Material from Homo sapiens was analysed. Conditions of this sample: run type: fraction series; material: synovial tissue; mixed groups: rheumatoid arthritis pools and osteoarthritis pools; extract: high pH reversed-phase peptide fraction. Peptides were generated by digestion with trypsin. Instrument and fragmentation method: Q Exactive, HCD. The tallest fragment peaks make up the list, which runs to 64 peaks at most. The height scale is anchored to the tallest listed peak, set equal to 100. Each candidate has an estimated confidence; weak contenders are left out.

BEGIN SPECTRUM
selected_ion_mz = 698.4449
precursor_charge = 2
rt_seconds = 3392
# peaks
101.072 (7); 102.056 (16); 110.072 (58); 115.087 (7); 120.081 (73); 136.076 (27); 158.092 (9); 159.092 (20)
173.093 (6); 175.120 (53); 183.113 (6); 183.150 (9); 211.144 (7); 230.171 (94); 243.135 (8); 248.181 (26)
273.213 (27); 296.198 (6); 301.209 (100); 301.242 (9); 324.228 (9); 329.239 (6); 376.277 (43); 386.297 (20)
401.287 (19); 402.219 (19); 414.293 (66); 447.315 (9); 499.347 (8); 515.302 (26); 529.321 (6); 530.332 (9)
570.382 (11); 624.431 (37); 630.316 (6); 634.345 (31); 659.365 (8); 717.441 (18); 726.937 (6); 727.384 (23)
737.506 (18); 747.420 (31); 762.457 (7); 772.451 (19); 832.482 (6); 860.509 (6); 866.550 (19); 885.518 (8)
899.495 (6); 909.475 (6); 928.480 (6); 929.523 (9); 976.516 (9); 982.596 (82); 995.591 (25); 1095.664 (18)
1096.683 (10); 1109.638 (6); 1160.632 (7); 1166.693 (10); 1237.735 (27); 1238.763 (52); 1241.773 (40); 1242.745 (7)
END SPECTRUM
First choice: (+229.16)-ALPILEELLR
Match probability: 0.99
Modified residues: a TMT 6/10/11-plex tag on the N-terminus
Calculated monoisotopic mass: 1394.8700 Da
Precursor neutral mass: 1394.875 Da
Order not fixed by the main ion series: P3-I4
Annotation: 102.056 (immonium E), 158.092 (y_1-NH3), 175.120 (y_1), 230.171 (whole tag), 273.213 (a_1), 301.209 (b_1), 324.228 (internal LPI), 386.297 (a_2), 401.287 (y_3), 414.293 (b_2), 530.332 (y_4), 624.431 (b_4), 659.365 (y_5), 737.506 (b_5), 772.451 (y_6), 866.550 (b_6), 982.596 (y_8), 995.591 (b_7), 1095.664 (y_9)